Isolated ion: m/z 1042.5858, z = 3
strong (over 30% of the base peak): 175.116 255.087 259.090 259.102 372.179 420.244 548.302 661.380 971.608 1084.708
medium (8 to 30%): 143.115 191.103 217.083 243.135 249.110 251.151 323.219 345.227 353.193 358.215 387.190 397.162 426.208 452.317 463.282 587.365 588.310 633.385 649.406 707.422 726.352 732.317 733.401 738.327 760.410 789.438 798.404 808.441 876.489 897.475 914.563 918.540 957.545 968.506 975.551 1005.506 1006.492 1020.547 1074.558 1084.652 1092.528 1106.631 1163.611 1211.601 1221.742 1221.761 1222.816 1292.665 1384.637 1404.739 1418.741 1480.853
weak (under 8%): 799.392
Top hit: (+304.21)-DQIQSESAQLGLAMQHLGTLLLELGR
Confidence: firm, 99%
Other candidates: none close
Chemical formula: C128[13C]7H229N38[15N]O43S | Mass error: +15.9 ppm | Explained intensity: 29% | Bonds covered: 14 of 25 | Protein match: Ubiquitin-like domain-containing protein (Ahy_B06g079786, A0A444YG33) | Neutral mass: 3124.736 Da
Peaks accounted for: 548.302 = b_2; 420.244 = b_1; 661.380 = b_3; 175.116 = y_1; 789.438 = b_4; 1480.853 = y_13; 345.227 = y_3; 1221.742 = y_11; 876.489 = b_5; 1005.506 = b_6; 1092.528 = b_7; 1404.739 = b_10; 633.385 = a_3; 914.563 = y_8; 1084.652 = y_10; 1074.558 = b_7-H2O

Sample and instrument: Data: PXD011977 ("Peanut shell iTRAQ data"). Species: Arachis hypogaea. Sample conditions: run type: fraction series; material: shell; extract: high-pH reversed-phase peptide fraction; itraq channels: mixed treatment conditions. Protease used: trypsin. Instrument | TripleTOF 5600.